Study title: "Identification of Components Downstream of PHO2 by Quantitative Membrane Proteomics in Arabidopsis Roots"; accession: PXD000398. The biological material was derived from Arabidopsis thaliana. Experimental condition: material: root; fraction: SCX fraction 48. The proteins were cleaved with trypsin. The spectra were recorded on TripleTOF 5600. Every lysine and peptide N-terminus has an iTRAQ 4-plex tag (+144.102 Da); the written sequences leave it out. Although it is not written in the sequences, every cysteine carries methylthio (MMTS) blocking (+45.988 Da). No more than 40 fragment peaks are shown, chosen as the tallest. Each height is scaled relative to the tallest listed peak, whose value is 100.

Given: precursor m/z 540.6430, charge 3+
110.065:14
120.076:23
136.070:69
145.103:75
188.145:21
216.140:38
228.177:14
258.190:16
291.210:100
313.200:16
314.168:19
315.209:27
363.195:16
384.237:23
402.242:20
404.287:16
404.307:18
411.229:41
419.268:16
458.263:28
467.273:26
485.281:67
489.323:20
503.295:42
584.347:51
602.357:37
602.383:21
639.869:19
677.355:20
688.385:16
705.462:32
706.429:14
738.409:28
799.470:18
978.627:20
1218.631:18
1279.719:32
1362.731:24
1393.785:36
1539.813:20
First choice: IAEILDKGETSR 90%
Modified residues: only the fixed ones; Monoisotopic mass: 1618.9134 Da; Precursor error: -3.8 ppm; Share of listed intensity explained: 11%; Cleavages seen: 4 of 11; Observed mass: 1618.907 Da
Matched peaks:
- y(6)++, 411.229
- b(3), 458.263
- y(11), 1362.731
- y(3), 363.195
- b(1), 258.190